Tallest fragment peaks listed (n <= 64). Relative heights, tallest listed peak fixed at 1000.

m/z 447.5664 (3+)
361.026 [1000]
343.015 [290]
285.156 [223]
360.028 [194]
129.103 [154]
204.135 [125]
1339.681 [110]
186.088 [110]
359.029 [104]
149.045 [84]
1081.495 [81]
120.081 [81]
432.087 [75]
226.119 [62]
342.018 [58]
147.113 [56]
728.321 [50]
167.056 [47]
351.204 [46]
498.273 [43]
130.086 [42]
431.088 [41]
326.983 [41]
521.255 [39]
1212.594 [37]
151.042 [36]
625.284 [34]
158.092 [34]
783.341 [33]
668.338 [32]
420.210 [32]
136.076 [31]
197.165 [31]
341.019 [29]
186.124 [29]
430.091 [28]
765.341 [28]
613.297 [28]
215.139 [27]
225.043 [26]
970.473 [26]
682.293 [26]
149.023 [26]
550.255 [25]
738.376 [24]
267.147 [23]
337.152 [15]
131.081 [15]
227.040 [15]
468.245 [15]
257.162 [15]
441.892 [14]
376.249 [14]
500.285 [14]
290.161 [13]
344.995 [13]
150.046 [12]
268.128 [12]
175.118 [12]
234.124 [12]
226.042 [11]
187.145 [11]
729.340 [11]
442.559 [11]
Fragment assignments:
120.08  immonium F
129.10  y1-H2O
130.09  y1-NH3
147.11  y1
186.12  y2-H2O
204.14  y2
351.20  y3
441.89  parent-NH3+++
468.25  b4-NH3
498.27  y4
550.26  y9++
613.30  y5
728.32  y6
970.47  y8
1081.50  y9-H2O
1212.59  y10
Candidate: KIENKDDFFGK (firm)
Modifications: none; Elemental formula: C61H93N15O19; Precursor error: +0.1 ppm; Cleavages seen: 9 of 10; Protein: Uncharacterized protein LOC113491950 (LOC113491950, A0A7E5V9M9); Residues: 452-462; Organism: Trichoplusia ni; Precursor neutral mass: 1339.677 Da; Residues the ladder does not order: N4-K5

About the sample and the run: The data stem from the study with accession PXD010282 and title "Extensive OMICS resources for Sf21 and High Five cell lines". The study's record names Spodoptera frugiperda and Trichoplusia ni. Digestion of the proteins employed trypsin. Fragment peaks have been charge-reduced to 1+ wherever their charge could be determined.